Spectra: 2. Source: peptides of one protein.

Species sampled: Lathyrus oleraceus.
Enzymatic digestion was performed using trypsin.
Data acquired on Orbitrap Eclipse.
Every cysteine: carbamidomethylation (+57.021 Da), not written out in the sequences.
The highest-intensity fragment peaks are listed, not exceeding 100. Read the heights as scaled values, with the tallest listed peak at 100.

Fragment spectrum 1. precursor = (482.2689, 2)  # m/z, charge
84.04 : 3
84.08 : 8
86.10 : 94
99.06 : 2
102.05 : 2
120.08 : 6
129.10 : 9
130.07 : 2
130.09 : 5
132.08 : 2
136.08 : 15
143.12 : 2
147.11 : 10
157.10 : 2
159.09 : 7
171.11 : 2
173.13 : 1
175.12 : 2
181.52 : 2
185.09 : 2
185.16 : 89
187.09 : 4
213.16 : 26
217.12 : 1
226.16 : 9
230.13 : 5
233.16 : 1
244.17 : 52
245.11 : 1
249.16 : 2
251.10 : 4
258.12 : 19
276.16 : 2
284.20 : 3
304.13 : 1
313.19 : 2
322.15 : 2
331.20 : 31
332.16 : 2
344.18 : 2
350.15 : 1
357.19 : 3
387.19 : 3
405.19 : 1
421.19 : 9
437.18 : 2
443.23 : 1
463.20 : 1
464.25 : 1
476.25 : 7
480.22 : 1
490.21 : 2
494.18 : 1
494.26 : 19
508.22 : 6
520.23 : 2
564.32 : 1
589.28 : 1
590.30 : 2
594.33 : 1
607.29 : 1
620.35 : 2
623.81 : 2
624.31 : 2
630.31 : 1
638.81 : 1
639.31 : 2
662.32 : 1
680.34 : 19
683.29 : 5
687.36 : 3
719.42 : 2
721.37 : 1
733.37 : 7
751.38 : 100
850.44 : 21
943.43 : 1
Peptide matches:
1. IVAWYSPK (confidence 99%)
Ion assignments: immonium K-NH3 = 84.08, immonium L/I = 86.10, y1-H2O = 129.10, y1-NH3 = 130.09, immonium Y = 136.08, internal-VA-CO = 143.12, y1 = 147.11, internal-SP-CO = 157.10, immonium W = 159.09, internal-VA = 171.11, internal-SP = 185.09, a2 = 185.16, b2 = 213.16, y2-H2O = 226.16, internal-AW-CO = 230.13, y2 = 244.17, internal-YS = 251.10, internal-AW = 258.12, b3 = 284.20, y3-H2O = 313.19, internal-WY-CO = 322.15, y3 = 331.20, y5-NH3²⁺ = 332.16, internal-WY = 350.15, internal-VAW = 357.19, internal-AWY = 421.19, internal-WYS = 437.18, y4-H2O = 476.25, y4 = 494.26, internal-AWYS = 508.22, y5-H2O = 662.32, y5 = 680.34, y6-H2O = 733.37, y6 = 751.38, y7 = 850.44

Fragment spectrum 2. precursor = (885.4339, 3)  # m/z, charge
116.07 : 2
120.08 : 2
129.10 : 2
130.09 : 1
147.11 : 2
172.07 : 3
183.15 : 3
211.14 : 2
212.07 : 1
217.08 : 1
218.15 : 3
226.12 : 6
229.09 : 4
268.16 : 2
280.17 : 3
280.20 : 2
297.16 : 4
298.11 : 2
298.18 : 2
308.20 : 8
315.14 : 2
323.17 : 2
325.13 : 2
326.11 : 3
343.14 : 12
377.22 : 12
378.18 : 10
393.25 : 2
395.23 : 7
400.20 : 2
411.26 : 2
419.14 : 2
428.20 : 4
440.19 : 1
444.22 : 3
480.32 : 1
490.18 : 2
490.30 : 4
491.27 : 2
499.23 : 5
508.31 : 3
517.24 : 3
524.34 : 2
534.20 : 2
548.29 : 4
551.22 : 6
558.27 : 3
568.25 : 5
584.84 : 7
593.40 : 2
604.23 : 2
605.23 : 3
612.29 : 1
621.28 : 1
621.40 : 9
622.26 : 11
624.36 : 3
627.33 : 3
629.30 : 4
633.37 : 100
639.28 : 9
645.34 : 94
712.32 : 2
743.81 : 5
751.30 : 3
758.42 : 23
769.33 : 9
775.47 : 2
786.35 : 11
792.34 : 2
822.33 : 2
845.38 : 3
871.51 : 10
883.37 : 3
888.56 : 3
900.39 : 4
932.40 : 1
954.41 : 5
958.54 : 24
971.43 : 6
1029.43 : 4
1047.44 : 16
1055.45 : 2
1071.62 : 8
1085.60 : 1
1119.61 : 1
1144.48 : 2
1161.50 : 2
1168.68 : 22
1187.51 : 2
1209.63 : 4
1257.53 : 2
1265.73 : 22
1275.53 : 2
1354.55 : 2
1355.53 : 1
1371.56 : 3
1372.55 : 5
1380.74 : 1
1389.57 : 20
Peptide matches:
1. NGGNPQAFNATDSDPPLSLLPGLCAK (confidence 99%)
Ion assignments: immonium F = 120.08, y1-H2O = 129.10, y1-NH3 = 130.09, y1 = 147.11, b2 = 172.07, internal-PL-CO = 183.15, internal-PL = 211.14, b3-NH3 = 212.07, internal-TD = 217.08, y2 = 218.15, internal-PQ = 226.12, b3 = 229.09, internal-LPG = 268.16, internal-PLS-H2O = 280.17, internal-PQA = 297.16, internal-PLS = 298.18, internal-PPL = 308.20, a4 = 315.14, y6²⁺ = 323.17, b4-H2O = 325.13, b4-NH3 = 326.11, b4 = 343.14, y3 = 378.18, internal-PPLS = 395.23, internal-PLSL = 411.26, internal-TDSD = 419.14, internal-PGLC = 428.20, b5 = 440.19, internal-PQAF = 444.22, y4 = 491.27, internal-PGLCA = 499.23, internal-PPLSL = 508.31, internal-PLSLL = 524.34, y5 = 548.29, b6-NH3 = 551.22, internal-PQAFN = 558.27, b6 = 568.25, y11²⁺ = 584.84, b7-H2O = 621.28, internal-PPLSLL = 621.40, b7-NH3 = 622.26, y12-H2O²⁺ = 624.36, internal-PQAFNA = 629.30, y12²⁺ = 633.37, b7 = 639.28, y6 = 645.34, y7 = 758.42, b8-NH3 = 769.33, b8 = 786.35, y8 = 871.51, b9-NH3 = 883.37, b9 = 900.39, b10-NH3 = 954.41, y9 = 958.54, b10 = 971.43, b11-NH3 = 1055.45, y10 = 1071.62, y11 = 1168.68, b12 = 1187.51, y12 = 1265.73, b14-H2O = 1371.56, b14-NH3 = 1372.55, b14 = 1389.57

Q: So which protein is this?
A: Protein TRIGALACTOSYLDIACYLGLYCEROL 4, chloroplastic (KIW84_046252, A0A9D5AVA2, Pisum sativum).

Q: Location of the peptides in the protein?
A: NGGNPQAFNATDSDPPLSLLPGLCAK (226-251), IVAWYSPK (447-454).

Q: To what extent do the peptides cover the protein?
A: The protein has 467 residues and they cover 34 of them (7%).